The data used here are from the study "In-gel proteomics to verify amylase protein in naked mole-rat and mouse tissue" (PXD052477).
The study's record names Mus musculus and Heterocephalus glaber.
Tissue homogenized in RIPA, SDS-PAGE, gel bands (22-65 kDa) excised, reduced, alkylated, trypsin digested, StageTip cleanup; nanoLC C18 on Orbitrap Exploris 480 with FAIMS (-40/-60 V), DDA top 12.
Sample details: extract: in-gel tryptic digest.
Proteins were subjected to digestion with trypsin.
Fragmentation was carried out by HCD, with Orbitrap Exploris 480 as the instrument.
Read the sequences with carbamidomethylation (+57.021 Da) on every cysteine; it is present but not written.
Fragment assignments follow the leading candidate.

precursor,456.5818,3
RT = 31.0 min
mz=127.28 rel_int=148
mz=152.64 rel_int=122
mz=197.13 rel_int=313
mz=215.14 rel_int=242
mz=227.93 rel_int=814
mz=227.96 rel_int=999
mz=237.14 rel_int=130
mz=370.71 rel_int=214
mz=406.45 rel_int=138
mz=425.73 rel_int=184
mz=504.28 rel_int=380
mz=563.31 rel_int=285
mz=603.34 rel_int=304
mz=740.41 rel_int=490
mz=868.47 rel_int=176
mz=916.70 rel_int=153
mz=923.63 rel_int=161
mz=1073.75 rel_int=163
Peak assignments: 215.14: a2; 370.71: y6++; 425.73: y7-H2O++; 504.28: y4; 563.31: y10++; 603.34: y5; 740.41: y6; 868.47: y7
Possible sequences: {"ELGTVQHVISER": "90%"}
Precursor error: +2.3 ppm
Bonds covered: 5 of 11
Measured neutral mass: 1366.724 Da